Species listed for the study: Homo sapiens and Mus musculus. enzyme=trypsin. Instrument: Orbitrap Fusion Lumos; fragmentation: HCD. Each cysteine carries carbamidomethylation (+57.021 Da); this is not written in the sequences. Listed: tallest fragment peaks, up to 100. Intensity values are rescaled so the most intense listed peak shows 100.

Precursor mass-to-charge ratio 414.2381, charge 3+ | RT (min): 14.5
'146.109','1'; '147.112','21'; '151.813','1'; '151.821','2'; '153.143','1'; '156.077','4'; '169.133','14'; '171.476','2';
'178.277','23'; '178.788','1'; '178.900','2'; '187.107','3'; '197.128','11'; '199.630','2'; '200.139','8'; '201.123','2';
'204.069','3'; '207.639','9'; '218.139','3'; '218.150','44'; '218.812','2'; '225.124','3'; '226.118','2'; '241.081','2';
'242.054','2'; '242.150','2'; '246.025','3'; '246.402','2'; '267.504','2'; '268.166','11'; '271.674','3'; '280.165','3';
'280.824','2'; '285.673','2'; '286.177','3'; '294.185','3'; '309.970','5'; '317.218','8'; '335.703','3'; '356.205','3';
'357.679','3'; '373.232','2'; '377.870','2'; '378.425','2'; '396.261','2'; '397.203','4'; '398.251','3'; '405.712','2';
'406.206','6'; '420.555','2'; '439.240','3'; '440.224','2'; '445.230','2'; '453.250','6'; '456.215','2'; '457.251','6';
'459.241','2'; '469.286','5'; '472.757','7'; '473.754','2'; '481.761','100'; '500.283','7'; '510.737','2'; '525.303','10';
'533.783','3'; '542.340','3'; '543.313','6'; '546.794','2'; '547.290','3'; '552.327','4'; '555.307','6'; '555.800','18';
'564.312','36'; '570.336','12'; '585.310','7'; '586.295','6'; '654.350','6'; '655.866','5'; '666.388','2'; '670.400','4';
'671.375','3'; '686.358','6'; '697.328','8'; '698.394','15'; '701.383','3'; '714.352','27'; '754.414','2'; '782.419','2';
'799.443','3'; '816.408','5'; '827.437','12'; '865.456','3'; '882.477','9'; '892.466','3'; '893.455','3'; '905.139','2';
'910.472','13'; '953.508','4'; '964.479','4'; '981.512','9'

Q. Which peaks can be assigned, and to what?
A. {"y1+ +K": 147.112, "y2+ +A": 218.150, "y3+ +V": 317.218, "y4++ +P": 207.639, "y5+ +E": 543.313, "y6+ +Q": 671.375, "y9++ +RAT": 500.283, "y10++ +Q": 564.312, "b2+ +IQ": 242.150, "b3+ +R": 398.251, "b3++": 199.630, "b4+ +A": 469.286, "b5+ +T": 570.336, "b5++": 285.673, "b6+ +Q": 698.394, "b7+ +E": 827.437, "y2-H2O+": 200.139, "y2-NH3+": 201.123, "y4-H2O+": 396.261, "y5-H2O+": 525.303, "y6-NH3+": 654.350, "y7-H2O+": 754.414, "y10-H2O++": 555.307, "y10-NH3++": 555.800, "b2-NH3+": 225.124, "b5-H2O+": 552.327, "b7-NH3++": 405.712, "a5+": 542.340, "a6+": 670.400, "a7+": 799.443, "int(PVA)": 268.166, "int(QRA)": 356.205, "int(QRAT)": 457.251}

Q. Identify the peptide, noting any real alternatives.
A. IQRATQEPVAK [firm]

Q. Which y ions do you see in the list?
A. y1, y2, y3, y4, y5, y6, y9 and y10.

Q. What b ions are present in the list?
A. b2, b3, b4, b5, b6 and b7.

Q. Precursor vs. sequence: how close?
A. The deviation from the calculated m/z of 414.2385 is -0.9 ppm.